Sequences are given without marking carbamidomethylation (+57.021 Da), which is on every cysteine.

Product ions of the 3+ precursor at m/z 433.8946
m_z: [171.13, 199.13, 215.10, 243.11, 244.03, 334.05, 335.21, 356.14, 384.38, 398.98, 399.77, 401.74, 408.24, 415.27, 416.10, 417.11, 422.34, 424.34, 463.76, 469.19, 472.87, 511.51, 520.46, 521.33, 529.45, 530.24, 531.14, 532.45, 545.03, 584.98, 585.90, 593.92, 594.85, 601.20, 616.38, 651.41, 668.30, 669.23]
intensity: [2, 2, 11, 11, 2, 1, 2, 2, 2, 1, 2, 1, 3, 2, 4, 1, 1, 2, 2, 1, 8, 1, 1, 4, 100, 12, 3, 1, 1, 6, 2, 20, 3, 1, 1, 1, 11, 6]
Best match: LELEQAFHQGK [99%]
Modifications: none | Error: +0.1 ppm | Intensity explained: 65% | Taxon: Ceratopteris richardii | Order not fixed by the main ion series: Q5-K11
Peaks accounted for: y7^2 = 408.24; y8^2 = 472.87; y9^2 = 529.45; y10^2 = 593.92; b2 = 243.11; y8-H2O^2 = 463.76; a2 = 215.10

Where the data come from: Source species: Ceratopteris richardii. Recorded for this sample: run type: fraction series; material: frond extract; extract: native extract, size exclusion chromatography. The peptides result from digestion with trypsin. MS instrument: Orbitrap Fusion. Fragment tolerance: 0.5 m/z.